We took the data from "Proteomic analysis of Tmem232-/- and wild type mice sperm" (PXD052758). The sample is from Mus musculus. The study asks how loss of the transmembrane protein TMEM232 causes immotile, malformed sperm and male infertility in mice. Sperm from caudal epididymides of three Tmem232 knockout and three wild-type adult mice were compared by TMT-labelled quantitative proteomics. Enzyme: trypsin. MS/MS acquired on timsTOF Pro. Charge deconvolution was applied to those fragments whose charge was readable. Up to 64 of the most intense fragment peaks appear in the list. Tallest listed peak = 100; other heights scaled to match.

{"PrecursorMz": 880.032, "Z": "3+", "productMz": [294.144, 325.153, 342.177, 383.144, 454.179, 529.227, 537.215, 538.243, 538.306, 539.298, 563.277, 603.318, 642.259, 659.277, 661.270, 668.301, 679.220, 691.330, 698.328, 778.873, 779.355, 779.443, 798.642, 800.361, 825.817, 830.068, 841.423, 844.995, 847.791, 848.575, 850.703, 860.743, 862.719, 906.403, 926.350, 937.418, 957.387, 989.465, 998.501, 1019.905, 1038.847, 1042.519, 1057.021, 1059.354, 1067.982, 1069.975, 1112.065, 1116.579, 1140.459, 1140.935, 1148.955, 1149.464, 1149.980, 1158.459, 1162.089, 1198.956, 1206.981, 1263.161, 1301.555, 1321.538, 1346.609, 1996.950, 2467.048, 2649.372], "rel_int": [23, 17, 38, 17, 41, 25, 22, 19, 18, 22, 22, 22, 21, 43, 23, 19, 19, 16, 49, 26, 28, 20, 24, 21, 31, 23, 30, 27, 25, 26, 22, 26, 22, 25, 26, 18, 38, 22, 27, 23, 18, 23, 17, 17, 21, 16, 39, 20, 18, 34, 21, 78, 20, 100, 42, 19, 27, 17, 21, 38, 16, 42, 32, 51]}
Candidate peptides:
#1 NLNPVC[+57.0215]GTDMNTYSNEC[+57.0215]TLC[+57.0215]M[+15.9949]K 0.90
Modifications: carbamidomethylation on C6, carbamidomethylation on C17, carbamidomethylation on C20 and oxidation on M21
Intensity explained: 27%
Backbone bonds with an ion: 9 of 21
Protein: Serine protease inhibitor Kazal-type 2 (Spink2, Q8BMY7)
Residues: 49-70
Organism: Mus musculus
Observed mass: 2637.074 Da
Fragment annotation: y2 = 294.144; b3-NH3 = 325.153; b3 = 342.177; y3 = 454.179; b5 = 538.306; y10(2+) = 661.270; y5 = 668.301; b6 = 698.328; y13-NH3(2+) = 825.817; y7 = 957.387; y9-H2O = 1140.459; y19(2+) = 1148.955; y9 = 1158.459; y10 = 1321.538